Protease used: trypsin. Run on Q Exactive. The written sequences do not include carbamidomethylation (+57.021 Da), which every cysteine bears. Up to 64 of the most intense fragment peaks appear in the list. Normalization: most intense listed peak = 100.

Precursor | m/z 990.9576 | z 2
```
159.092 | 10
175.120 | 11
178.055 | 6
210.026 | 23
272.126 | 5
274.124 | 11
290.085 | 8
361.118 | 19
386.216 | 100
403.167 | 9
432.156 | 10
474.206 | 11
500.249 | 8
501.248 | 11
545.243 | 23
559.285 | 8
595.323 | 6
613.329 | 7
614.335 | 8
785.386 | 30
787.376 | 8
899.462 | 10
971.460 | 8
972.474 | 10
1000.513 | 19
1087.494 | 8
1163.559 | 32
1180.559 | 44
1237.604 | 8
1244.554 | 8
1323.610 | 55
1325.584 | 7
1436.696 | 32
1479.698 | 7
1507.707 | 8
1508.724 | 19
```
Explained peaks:
* 175.120 = y1
* 272.126 = EAA internal
* 274.124 = b2
* 290.085 = CE internal
* 361.118 = CEA internal
* 386.216 = y3
* 403.167 = b3
* 432.156 = CEAA internal
* 474.206 = b4
* 501.248 = y4
* 545.243 = b5
* 614.335 = y5
* 899.462 = y8
* 1000.513 = y9
* 1323.610 = y11
* 1436.696 = y12
Best match: LCEAAICYTGDILDPNR
Conf.: near certain, 99%
Modifications: only the fixed ones | Elemental formula: C83H133N23O29S2 | Theoretical neutral mass: 1979.9081 Da | Matched intensity: 56% | Bond coverage: 11 of 16 | Observed mass: 1979.901 Da | Order taken from the database: L1-C2, C7-Y8, G10-I12, P15-N16